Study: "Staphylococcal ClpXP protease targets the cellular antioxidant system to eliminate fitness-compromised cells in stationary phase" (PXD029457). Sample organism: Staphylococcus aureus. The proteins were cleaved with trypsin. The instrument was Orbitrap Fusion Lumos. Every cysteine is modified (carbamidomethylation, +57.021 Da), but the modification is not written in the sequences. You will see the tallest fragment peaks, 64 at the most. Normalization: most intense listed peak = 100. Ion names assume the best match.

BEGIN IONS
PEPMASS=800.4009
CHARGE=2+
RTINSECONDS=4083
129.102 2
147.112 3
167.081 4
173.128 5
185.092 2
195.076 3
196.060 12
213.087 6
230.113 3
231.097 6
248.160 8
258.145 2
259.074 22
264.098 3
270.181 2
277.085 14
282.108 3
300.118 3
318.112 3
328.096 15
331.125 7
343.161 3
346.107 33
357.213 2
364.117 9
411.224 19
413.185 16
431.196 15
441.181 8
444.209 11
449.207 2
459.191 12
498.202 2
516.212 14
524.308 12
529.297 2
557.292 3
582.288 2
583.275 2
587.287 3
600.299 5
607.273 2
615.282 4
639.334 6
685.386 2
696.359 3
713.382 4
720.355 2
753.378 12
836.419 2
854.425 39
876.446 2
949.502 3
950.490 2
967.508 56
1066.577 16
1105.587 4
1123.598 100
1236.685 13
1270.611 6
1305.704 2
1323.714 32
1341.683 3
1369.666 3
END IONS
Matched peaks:
| m/z | ion |
|---|---|
| 147.11 | y(1) |
| 248.16 | y(2) |
| 411.22 | y(3) |
| 524.31 | y(4) |
| 639.33 | y(5) |
| 753.38 | y(6) |
| 854.43 | y(7) |
| 967.51 | y(8) |
| 1066.58 | y(9) |
| 1123.60 | y(10) |
| 1236.69 | y(11) |
| 1323.71 | y(12) |
| 277.09 | b(2) |
| 364.12 | b(3) |
| 129.10 | y(1)-H2O |
| 836.42 | y(7)-H2O |
| 949.50 | y(8)-H2O |
| 950.49 | y(8)-NH3 |
| 1105.59 | y(10)-H2O |
| 1305.70 | y(12)-H2O |
| 213.09 | b(2)-CH4SO |
| 259.07 | b(2)-H2O |
| 300.12 | b(3)-CH4SO |
| 346.11 | b(3)-H2O |
| 459.19 | b(4)-H2O |
| 516.21 | b(5)-H2O |
| 615.28 | b(6)-H2O |
| 258.15 | int(SIG) |
| 270.18 | int(IGV) |
| 331.13 | int(TND) |
| 343.16 | int(NDI) |
| 357.21 | int(SIGV) |
| 444.21 | int(ITND) |
Likeliest peptide: EM[Oxidation]SIGVITNDIYTK (99%)
Theoretical neutral mass: 1598.7862 Da
Error: +0.7 ppm
Share of listed intensity explained: 76%
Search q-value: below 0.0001
Protein match: Urease accessory protein UreG (ureG, Q99RX9)
Position in protein: 31-44
Order not shown by the fragments: E1-M2